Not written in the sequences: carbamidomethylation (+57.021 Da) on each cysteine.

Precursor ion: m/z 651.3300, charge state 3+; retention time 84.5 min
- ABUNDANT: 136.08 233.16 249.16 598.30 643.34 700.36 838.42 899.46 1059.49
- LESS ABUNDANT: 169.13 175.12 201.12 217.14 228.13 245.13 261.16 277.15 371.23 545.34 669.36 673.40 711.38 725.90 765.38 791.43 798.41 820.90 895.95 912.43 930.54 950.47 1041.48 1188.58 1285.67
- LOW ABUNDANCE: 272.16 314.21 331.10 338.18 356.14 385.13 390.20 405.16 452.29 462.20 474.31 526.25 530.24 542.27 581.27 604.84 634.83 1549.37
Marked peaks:
ion	m/z
immonium Y	136.08
y1	175.12
internal SL	201.12
internal LF-CO	233.16
a2	249.16
internal LF	261.16
internal ASL	272.16
b2	277.15
internal PEE	356.14
internal ASLV	371.23
internal LFE	390.20
y4	474.31
y5	545.34
y11-NH3++	634.83
y11++	643.34
y6	673.40
y12++	700.36
y14++	838.42
y8	930.54
y11	1285.67
Leading candidate: YLFENPEEEKQASLVR
Reliability: confident, 99%
Other candidates: none close
Mods: none; Precursor mass error: -0.3 ppm; Explained intensity: 54%; Cleavages seen: 8 of 15; Protein match: Troponin T (mup-2, Q27371); Location: 318-333; Organism: Caenorhabditis elegans; Precursor neutral mass: 1950.968 Da
Probably co-isolated: IMCTSIPYYR, charge 2, m/z 652.31; its peaks: b2 245.13, y4 598.30, y5 711.38, y6 798.41, y7 899.46, y8 1059.49

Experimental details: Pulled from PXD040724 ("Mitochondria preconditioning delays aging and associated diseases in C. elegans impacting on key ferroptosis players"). The sample was taken from Caenorhabditis elegans. Conditions of this sample: material: whole worms; extract: tryptic digest of worm lysate. Digestion: trypsin. The spectra were recorded on Q Exactive.